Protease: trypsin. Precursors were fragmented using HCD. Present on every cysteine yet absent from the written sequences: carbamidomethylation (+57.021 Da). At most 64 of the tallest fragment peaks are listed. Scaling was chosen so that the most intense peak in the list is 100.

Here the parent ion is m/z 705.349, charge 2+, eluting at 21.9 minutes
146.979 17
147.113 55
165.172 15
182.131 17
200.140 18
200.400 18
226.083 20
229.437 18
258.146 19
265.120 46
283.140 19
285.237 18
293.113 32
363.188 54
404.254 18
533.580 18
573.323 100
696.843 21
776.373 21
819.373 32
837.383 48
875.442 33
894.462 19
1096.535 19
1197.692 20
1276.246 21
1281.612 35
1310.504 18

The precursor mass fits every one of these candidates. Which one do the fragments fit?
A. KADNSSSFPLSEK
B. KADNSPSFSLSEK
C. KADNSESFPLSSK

A, that is, KADNSSSFPLSEK.

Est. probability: 0.99
Ion assignments: 147.113 = y1, 363.188 = y3, 573.323 = y5, 894.462 = y8, 1281.612 = y12, 200.140 = b2, 837.383 = b8, 258.146 = y2-18, 182.131 = b2-18, 819.373 = b8-18, 696.843 = p-17(2+)